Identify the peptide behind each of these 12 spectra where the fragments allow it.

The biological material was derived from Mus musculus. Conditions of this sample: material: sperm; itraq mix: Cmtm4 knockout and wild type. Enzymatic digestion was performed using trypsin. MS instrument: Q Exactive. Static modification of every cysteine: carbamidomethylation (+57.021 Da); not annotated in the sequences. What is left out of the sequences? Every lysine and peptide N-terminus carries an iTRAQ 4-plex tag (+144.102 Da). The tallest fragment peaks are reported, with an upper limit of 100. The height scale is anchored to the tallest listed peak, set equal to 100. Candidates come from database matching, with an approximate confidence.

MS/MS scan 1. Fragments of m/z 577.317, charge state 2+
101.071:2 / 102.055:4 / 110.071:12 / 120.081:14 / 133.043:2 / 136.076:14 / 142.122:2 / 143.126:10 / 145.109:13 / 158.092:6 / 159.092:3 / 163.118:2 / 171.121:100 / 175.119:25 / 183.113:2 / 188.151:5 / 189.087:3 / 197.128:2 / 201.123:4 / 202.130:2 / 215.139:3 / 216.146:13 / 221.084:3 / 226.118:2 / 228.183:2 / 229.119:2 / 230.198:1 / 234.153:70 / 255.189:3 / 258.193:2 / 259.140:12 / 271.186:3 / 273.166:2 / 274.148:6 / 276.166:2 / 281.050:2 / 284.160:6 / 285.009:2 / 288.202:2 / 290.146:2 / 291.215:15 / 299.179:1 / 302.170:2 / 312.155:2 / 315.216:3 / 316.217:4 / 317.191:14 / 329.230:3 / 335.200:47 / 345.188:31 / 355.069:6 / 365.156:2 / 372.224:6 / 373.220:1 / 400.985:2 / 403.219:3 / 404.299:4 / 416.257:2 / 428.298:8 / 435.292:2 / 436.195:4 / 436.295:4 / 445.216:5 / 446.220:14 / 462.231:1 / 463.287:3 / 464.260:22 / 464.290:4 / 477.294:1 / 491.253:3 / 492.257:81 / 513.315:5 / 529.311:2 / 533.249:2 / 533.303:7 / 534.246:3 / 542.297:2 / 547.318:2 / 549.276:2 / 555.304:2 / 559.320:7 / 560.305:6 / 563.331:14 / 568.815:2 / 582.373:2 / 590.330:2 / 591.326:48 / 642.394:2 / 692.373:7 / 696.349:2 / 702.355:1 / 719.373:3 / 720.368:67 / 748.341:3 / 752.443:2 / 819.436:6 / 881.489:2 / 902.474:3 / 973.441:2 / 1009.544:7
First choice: none found

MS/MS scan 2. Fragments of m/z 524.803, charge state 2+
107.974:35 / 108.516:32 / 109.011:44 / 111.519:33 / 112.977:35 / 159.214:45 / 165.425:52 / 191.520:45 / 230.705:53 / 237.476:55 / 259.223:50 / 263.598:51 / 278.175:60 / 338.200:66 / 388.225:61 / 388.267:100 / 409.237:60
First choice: no peptide assigned

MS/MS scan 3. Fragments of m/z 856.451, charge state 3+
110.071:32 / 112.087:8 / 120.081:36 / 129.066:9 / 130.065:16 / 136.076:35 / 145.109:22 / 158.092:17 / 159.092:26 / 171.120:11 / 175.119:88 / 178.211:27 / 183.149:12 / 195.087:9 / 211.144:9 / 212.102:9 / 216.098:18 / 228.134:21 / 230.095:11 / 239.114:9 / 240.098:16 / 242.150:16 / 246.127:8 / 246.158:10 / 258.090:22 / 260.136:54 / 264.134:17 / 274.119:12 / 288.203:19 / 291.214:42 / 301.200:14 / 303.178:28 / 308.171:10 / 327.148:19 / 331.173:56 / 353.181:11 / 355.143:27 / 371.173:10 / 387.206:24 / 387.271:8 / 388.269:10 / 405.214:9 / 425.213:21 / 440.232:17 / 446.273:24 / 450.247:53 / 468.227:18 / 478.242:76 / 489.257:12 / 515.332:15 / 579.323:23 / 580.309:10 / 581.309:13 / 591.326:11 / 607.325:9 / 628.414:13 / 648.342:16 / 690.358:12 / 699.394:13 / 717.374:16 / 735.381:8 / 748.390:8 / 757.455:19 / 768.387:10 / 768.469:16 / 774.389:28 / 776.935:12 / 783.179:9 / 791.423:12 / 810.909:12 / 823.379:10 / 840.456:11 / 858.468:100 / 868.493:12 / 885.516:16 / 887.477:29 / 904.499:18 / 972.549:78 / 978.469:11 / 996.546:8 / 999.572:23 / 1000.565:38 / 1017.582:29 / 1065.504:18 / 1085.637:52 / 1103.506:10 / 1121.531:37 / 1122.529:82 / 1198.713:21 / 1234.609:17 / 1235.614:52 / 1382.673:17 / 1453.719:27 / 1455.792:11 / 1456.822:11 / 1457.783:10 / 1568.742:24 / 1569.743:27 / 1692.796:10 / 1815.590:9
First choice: none found

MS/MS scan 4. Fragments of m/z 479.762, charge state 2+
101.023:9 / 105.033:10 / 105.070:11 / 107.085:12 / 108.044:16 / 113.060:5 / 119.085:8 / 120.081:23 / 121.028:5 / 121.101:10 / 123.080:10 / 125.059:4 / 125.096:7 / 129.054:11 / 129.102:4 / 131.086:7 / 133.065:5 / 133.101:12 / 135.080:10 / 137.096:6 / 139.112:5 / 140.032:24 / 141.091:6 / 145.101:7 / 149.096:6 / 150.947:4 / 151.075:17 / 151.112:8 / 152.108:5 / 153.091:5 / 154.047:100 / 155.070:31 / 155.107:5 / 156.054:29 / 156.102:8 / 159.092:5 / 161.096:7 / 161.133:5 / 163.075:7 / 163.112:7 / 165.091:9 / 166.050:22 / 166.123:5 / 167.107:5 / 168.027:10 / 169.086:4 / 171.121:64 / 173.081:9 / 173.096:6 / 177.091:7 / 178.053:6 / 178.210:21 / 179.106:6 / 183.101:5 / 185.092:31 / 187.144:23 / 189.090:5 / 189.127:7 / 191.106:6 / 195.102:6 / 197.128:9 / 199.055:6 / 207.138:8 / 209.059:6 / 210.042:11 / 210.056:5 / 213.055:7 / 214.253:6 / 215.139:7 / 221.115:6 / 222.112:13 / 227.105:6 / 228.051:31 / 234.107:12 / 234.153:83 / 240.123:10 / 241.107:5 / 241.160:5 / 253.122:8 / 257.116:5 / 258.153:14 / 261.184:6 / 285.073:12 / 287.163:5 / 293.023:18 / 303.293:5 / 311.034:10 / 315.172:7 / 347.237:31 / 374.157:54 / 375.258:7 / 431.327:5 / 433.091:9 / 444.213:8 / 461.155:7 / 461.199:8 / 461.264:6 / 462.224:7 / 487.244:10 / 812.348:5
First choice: unassigned

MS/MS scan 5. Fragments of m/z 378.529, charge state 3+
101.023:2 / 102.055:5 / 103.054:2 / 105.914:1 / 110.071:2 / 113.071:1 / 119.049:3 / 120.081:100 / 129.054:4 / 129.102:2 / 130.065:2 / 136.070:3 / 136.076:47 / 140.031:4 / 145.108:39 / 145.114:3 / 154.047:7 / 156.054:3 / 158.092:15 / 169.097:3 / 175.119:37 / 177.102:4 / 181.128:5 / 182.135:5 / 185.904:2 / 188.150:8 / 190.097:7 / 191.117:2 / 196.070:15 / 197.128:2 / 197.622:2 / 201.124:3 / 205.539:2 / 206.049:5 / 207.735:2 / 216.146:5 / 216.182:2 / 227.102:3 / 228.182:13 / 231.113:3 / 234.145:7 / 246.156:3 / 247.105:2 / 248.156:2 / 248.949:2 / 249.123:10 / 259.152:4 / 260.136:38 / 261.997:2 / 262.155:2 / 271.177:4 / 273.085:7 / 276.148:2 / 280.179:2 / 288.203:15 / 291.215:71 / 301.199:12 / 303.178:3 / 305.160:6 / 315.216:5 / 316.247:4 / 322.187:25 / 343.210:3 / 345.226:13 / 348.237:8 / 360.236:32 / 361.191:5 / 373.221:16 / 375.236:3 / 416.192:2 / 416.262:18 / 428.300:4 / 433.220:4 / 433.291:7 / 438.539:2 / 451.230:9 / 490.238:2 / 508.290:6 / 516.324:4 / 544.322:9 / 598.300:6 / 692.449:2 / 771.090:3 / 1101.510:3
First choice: DLYFEFR
Conf.: fairly confident, 90%
Lower-ranked matches: none
Share of listed intensity explained: 48%
Backbone bonds with an ion: 6 of 6
Protein match: Ciliary microtubule inner protein 2C (Cimip2c, Q9DAS2)
Protein positions: 193-199
Fragment matches: 102.055 [imm(E)] | 120.081 [imm(F)] | 136.076 [imm(Y)] | 145.108 [intact tag] | 158.092 [y1-NH3] | 175.119 [y1] | 260.136 [b1] | 305.160 [y2-NH3] | 322.187 [y2] | 345.226 [a2] | 373.221 [b2] | 433.220 [y3-H2O] | 451.230 [y3] | 508.290 [a3] | 598.300 [y4]

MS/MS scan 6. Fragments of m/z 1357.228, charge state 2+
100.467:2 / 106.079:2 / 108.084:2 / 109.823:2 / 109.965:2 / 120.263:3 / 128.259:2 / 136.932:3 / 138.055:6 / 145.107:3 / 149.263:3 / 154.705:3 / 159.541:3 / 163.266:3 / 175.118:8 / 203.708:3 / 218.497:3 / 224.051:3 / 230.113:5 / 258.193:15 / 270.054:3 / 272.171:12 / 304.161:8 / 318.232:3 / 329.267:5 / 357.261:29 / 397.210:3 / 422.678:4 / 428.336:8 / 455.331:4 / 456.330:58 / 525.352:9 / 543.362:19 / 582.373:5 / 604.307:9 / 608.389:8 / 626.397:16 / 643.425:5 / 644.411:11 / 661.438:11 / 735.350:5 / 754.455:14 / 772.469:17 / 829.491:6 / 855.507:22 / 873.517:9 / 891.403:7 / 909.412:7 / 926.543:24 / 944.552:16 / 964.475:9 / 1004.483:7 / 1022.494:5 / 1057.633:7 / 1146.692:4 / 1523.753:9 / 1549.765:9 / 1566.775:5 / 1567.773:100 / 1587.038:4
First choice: no confident match

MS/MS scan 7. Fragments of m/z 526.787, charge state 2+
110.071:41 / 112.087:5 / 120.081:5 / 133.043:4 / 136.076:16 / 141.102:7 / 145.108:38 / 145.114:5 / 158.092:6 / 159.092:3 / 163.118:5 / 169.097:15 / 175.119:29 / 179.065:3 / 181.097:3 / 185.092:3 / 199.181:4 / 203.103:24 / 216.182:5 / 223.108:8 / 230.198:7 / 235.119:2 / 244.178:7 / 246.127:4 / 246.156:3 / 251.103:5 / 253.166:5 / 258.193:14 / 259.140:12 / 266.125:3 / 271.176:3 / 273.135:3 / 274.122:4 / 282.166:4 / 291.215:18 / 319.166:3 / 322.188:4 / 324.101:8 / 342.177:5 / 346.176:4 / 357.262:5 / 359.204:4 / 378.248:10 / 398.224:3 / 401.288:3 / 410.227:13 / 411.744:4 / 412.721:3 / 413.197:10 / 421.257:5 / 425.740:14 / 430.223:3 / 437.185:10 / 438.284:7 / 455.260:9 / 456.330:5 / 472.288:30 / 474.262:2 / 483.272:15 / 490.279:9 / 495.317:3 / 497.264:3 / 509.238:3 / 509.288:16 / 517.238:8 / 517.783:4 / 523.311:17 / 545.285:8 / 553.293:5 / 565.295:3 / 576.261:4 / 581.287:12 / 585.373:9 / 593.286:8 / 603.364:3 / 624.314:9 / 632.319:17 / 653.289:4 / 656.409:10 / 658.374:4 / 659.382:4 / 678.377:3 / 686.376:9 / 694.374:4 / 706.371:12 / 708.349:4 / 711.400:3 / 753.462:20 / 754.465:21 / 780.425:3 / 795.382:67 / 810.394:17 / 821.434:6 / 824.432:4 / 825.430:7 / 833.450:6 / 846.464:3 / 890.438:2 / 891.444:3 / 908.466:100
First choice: LCFLEAR
Conf.: doubtful, 35%
Lower-ranked matches: none
Fragment matches: 112.087 [imm(R-NH3)] | 120.081 [imm(F)] | 133.043 [imm(C(cam))] | 145.108 [intact tag] | 158.092 [y1-NH3] | 175.119 [y1] | 230.198 [a1] | 246.156 [y2] | 258.193 [b1] | 517.783 [prec-H2O^2] | 565.295 [b3] | 678.377 [b4] | 795.382 [y6]

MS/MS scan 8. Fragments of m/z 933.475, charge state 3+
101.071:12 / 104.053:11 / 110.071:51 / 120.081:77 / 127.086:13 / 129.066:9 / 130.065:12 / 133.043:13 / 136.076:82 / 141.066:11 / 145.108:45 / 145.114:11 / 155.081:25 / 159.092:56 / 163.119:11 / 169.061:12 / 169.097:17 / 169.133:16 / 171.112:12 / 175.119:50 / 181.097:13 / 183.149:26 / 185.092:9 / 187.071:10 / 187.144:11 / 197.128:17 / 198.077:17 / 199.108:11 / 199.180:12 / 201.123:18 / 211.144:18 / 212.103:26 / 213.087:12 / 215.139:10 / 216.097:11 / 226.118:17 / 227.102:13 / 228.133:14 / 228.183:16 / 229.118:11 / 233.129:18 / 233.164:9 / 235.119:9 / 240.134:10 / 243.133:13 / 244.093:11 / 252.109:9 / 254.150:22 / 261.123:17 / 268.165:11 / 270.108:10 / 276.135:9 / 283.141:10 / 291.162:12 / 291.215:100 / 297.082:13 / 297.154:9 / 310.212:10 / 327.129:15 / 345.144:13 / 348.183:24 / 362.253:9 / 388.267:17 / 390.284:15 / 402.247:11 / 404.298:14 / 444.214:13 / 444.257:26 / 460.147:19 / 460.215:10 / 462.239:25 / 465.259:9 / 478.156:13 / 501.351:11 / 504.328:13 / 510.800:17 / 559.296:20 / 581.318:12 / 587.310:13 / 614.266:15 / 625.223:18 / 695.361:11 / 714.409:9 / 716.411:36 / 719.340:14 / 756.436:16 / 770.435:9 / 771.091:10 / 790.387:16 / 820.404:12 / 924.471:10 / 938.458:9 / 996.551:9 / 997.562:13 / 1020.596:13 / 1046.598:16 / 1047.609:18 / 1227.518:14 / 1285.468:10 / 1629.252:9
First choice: unassigned

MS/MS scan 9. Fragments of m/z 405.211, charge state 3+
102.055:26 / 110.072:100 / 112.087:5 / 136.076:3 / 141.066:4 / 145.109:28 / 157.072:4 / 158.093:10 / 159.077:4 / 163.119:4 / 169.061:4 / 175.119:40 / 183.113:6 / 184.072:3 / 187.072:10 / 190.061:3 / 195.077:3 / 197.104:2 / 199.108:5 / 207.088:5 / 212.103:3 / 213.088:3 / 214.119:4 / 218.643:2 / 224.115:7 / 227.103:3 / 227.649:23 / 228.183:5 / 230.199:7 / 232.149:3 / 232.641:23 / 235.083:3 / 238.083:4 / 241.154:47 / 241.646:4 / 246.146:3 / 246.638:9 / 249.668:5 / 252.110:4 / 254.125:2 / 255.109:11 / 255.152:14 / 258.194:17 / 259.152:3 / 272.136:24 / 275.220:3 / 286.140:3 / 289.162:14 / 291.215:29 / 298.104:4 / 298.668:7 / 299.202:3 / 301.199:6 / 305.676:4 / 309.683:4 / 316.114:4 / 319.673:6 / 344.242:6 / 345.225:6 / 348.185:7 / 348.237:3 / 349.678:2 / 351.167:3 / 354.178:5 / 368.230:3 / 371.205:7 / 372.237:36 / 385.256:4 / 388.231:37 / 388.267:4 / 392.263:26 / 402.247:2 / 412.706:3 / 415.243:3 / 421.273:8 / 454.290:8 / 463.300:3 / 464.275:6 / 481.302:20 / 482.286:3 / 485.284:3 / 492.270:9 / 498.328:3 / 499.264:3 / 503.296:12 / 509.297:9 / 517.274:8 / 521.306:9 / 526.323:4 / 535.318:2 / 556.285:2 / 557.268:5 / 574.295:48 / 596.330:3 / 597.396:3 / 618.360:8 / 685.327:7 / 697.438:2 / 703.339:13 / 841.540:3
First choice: none found

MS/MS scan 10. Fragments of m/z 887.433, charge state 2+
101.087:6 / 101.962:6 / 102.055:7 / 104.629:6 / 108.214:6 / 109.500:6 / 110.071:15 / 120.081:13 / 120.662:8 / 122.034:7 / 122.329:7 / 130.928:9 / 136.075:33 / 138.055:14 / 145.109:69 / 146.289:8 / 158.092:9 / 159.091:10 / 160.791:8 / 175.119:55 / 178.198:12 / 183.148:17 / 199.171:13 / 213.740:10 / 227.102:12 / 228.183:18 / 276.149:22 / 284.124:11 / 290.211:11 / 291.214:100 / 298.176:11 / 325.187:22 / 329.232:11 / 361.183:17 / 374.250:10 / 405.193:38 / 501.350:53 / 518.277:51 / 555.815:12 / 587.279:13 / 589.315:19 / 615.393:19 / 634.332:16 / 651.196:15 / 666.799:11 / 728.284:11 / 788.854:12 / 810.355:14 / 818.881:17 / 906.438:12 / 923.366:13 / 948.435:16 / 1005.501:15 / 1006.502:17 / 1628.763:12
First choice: unidentified

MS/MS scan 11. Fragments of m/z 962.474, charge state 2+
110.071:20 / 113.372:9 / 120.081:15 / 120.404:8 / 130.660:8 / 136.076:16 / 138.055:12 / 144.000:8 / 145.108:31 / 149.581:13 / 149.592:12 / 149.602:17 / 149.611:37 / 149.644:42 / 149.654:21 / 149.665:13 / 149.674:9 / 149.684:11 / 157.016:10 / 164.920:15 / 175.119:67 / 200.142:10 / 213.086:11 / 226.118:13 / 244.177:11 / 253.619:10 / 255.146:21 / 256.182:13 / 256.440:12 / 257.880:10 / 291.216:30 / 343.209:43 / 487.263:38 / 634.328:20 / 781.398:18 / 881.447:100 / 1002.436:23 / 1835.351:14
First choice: VGGEFFFDPQPTDAPR
Conf.: fairly confident, 90%
Lower-ranked matches: none
Share of listed intensity explained: 49%
Backbone bonds with an ion: 7 of 15
Protein match: Oxidoreductase NAD-binding domain-containing protein 1 (Oxnad1, Q8VE38)
Protein positions: 154-169
Fragment matches: 120.081 [imm(F)] | 145.108 [intact tag] | 175.119 [y1] | 213.086 [internal DP] | 226.118 [internal PQ] | 244.177 [b1] | 255.146 [y2-NH3] | 343.209 [y3] | 487.263 [b4] | 634.328 [b5] | 781.398 [b6] | 881.447 [y8]

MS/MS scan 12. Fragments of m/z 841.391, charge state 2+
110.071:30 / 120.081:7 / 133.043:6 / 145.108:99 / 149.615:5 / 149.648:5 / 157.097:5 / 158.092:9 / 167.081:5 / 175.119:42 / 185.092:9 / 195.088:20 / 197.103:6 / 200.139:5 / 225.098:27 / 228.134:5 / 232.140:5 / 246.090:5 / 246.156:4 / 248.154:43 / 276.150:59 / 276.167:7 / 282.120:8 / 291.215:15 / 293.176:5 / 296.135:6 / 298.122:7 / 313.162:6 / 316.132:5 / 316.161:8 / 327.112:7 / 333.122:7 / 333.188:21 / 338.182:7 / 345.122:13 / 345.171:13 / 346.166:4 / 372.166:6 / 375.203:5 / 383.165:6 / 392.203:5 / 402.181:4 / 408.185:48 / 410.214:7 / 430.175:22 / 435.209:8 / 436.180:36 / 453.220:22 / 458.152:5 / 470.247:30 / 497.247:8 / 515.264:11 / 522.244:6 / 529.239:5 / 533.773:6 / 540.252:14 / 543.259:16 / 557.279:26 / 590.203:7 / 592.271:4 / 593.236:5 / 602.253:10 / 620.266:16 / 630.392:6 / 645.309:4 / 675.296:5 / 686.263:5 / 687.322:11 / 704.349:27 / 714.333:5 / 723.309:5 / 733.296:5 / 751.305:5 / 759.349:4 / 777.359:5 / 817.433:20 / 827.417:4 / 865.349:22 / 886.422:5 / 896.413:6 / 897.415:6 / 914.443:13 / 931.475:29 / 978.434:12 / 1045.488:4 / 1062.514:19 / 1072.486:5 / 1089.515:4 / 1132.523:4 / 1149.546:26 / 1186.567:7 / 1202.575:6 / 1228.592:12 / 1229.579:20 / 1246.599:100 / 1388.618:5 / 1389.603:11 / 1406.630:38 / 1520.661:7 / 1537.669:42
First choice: unidentified